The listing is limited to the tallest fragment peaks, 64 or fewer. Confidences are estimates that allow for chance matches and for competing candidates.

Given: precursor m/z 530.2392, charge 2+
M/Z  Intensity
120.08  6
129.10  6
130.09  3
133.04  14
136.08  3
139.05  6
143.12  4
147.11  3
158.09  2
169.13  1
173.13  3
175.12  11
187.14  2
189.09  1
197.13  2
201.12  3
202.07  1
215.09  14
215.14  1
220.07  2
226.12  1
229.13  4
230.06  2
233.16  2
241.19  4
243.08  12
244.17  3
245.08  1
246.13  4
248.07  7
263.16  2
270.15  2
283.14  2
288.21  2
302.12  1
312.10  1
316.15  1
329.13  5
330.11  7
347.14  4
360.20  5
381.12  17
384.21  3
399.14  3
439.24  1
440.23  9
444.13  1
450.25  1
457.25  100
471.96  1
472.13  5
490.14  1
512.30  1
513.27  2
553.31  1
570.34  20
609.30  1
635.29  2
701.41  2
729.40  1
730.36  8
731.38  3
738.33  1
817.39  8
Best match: C(+39.99)VSC(+57.02)LPGQR
How sure: more likely than not
Measured neutral mass: 1058.464 Da
Annotated peaks: 133.04 immonium C(cam), 158.09 y1-NH3, 175.12 y1, 215.09 a2, 220.07 internal SC(+57.02)-CO, 229.13 y4²⁺, 230.06 internal SC(+57.02)-H2O, 243.08 b2, 248.07 internal SC(+57.02), 283.14 internal PGQ, 302.12 a3, 312.10 b3-H2O, 329.13 internal VSC(+57.02)-H2O, 330.11 b3, 347.14 internal VSC(+57.02), 360.20 y3, 439.24 y4-H2O, 440.23 y4-NH3, 457.25 y4, 472.13 b4-H2O, 490.14 b4, 553.31 y5-NH3, 570.34 y5, 730.36 y6, 817.39 y7

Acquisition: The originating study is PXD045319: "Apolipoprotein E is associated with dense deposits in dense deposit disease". Sample species: Homo sapiens. Sample conditions: material: laser-microdissected glomeruli (FFPE kidney biopsy). Proteins were proteolysed with trypsin.